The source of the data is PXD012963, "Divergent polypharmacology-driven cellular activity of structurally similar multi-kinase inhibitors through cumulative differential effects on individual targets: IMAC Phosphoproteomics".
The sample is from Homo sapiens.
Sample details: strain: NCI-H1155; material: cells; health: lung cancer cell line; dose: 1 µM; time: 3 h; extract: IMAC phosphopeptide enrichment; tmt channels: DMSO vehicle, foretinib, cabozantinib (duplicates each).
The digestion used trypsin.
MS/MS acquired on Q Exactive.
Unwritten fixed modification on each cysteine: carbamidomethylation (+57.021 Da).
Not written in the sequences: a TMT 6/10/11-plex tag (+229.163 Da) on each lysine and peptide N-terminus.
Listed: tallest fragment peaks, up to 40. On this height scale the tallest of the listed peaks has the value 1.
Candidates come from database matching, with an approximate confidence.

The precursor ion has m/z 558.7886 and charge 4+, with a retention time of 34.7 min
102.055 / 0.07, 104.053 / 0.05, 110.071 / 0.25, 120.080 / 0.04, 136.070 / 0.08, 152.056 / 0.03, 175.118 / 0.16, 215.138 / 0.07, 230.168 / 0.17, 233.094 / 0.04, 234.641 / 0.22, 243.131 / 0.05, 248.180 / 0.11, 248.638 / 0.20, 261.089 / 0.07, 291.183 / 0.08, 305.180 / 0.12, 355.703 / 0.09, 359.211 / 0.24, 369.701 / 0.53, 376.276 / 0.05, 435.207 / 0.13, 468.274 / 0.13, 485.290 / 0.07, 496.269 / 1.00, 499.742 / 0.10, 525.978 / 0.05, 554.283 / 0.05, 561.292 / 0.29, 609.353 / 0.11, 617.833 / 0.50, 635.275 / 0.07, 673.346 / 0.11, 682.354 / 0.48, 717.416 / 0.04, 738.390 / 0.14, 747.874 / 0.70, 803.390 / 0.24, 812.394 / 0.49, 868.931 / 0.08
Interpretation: EHLEMELEKAEMER (firm)
Chemical formula: C89[13C]8H160N22[15N]2O31S2 | Calculated mass: 2231.1332 Da | Error: -3.5 ppm | Matched intensity: 87% | Backbone bonds with an ion: 9 of 13 | Species: Homo sapiens | Stretches of unproven order: E8-K9, A10-E13
Labelled peaks: [(496.269, "b2"), (747.874, "y10²⁺"), (369.701, "b4²⁺"), (617.833, "y8²⁺"), (812.394, "y11²⁺"), (682.354, "y9²⁺"), (561.292, "y7²⁺"), (110.071, "immonium H"), (359.211, "b1"), (803.390, "y11-H2O²⁺"), (248.638, "b2²⁺"), (230.168, "whole tag"), (175.118, "y1"), (738.390, "b4"), (468.274, "a2"), (305.180, "b3²⁺"), (609.353, "b3"), (673.346, "y9-H2O²⁺"), (499.742, "b6²⁺"), (868.931, "y12²⁺"), (102.055, "immonium E"), (215.138, "internal-LE-CO"), (261.089, "internal-EM"), (635.275, "y5"), (554.283, "prec-H2O⁴⁺"), (104.053, "immonium M"), (243.131, "internal-LE"), (233.094, "internal-EM-CO")]